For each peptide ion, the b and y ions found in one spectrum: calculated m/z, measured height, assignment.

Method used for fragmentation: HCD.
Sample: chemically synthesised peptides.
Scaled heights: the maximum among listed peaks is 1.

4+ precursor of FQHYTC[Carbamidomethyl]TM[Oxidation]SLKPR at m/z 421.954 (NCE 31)
<peaks>
(175.119, 0.240) = y1
(207.100, 0.030) = b3²⁺
(257.179, 0.040) = y4²⁺
(272.172, 0.990) = y2
(276.134, 0.030) = b2
(300.695, 0.160) = y5²⁺
(339.156, 0.080) = b5²⁺
(374.213, 0.100) = y6²⁺
(400.267, 0.820) = y3
(413.193, 0.400) = b3
(424.737, 0.300) = y7²⁺
(470.560, 0.210) = y11³⁺
(504.752, 0.380) = y8²⁺
(513.351, 0.430) = y4
(555.276, 0.370) = y9²⁺
(600.383, 1.000) = y5
(636.807, 0.320) = y10²⁺
(677.304, 0.040) = b5
(747.418, 0.190) = y6
(848.466, 0.130) = y7
(1008.497, 0.040) = y8
</peaks>

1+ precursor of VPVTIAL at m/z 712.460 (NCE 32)
<peaks>
(132.102, 0.042) = y1
(197.128, 0.905) = b2
(203.139, 0.200) = y2
(296.197, 0.463) = b3
(397.245, 1.000) = b4
(417.271, 0.095) = y4
(510.329, 0.421) = b5
(581.366, 0.358) = b6
(613.392, 0.189) = y6
</peaks>

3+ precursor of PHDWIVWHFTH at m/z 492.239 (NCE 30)
<peaks>
(129.066, 0.041) = y2²⁺
(156.077, 0.814) = y1
(235.119, 1.000) = b2
(257.124, 0.453) = y2
(271.130, 0.587) = y4²⁺
(350.146, 0.371) = b3
(364.169, 0.525) = y5²⁺
(404.193, 0.773) = y3
(413.703, 0.134) = y6²⁺
(536.225, 0.505) = b4
(541.252, 0.814) = y4
(563.285, 0.072) = y8²⁺
(620.799, 0.258) = y9²⁺
(649.309, 0.629) = b5
(689.328, 0.484) = y10²⁺
(727.331, 0.722) = y5
(748.378, 0.371) = b6
(826.399, 0.422) = y6
(939.484, 0.155) = y7
</peaks>